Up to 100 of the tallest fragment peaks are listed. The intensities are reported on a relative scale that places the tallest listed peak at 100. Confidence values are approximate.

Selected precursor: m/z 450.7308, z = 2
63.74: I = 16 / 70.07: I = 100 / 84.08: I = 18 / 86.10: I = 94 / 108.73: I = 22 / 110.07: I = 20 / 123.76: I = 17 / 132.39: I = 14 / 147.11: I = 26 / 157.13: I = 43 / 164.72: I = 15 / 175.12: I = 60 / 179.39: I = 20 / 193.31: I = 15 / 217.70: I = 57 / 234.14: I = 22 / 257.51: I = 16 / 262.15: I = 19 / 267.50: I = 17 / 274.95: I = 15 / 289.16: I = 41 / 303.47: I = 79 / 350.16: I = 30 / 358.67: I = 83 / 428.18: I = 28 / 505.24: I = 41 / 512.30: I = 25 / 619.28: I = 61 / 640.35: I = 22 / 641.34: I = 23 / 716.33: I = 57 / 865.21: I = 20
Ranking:
#1 IAPNTDNR, confident, 98%
Theoretical neutral mass: 899.4461 Da
Error: +1.1 ppm
Matched intensity: 56%
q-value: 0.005
Source protein: Nuclear cap-binding protein subunit 2 (Cbp20, Q9V3L6)
Residues: 147-154
What each peak is: y(1) 175.12; y(2) 289.16; y(4) 505.24; y(5) 619.28; y(6) 716.33; y(6)²⁺ 358.67; y(6)-NH3²⁺ 350.16; a(2) 157.13; internal PNTD 428.18; imm P 70.07; imm L/I 86.10

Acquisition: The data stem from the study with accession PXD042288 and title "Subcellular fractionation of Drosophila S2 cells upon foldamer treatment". Organism: Drosophila melanogaster. The study examines how synthetic foldamers that mimic double-stranded DNA affect the chromatin-bound proteome, with a focus on interference with the origin recognition complex. Drosophila cells were grown with 10 µM foldamer or without foldamer for 48 h, then separated into subcellular fractions for proteomic comparison. Recorded for this sample: material: cultured cells; medium: Schneider's Drosophila medium; time: 48 h. The peptides come from proteins digested with trypsin. Instrument = Q Exactive HF; fragmentation = HCD.